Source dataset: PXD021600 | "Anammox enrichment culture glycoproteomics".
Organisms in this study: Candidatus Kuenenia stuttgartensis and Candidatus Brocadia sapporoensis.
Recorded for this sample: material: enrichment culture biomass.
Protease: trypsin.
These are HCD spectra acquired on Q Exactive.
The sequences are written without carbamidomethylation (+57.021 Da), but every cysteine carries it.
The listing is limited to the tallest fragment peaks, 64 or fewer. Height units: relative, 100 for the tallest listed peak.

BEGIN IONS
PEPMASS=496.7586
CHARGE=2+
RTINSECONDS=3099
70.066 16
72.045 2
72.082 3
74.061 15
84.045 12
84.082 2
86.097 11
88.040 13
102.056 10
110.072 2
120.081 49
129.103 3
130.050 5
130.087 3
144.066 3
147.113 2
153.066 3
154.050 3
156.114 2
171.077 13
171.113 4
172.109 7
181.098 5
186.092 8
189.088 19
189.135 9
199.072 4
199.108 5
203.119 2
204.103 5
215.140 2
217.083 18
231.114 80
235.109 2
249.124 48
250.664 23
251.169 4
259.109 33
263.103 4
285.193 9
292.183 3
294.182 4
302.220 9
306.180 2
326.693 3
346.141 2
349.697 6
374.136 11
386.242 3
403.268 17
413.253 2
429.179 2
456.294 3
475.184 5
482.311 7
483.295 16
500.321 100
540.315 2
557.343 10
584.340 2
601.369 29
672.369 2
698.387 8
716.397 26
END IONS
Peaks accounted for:
m/z 189.135: y1
m/z 302.220: y2
m/z 403.268: y3
m/z 500.321: y4
m/z 250.664: y4++
m/z 601.369: y5
m/z 716.397: y6
m/z 172.109: y1-NH3
m/z 285.193: y2-NH3
m/z 386.242: y3-NH3
m/z 482.311: y4-H2O
m/z 483.295: y4-NH3
m/z 584.340: y5-NH3
m/z 292.183: y5-H2O++
m/z 698.387: y6-H2O
m/z 349.697: y6-H2O++
m/z 259.109: b2-H2O
m/z 374.136: b3-H2O
m/z 475.184: b4-H2O
m/z 102.056: a1
m/z 249.124: a2
m/z 171.113: TP-CO internal
m/z 181.098: TP-H2O internal
m/z 189.088: DT-CO internal
m/z 199.072: DT-H2O internal
m/z 199.108: TP internal
m/z 215.140: TL internal
m/z 217.083: DT internal
m/z 235.109: FD-CO internal
m/z 263.103: FD internal
m/z 70.066: immonium P
m/z 74.061: immonium T
m/z 84.045: immonium E-H2O
m/z 86.097: immonium L/I
m/z 88.040: immonium D
m/z 120.081: immonium F
ID: EFDTPTLR[Methyl]
Probability: 0.90
PTMs: methylation on R8
Calculated monoisotopic mass: 991.4975 Da
Share of listed intensity explained: 76%
Bond coverage: 6 of 7
Order not fixed by the main ion series: E1-F2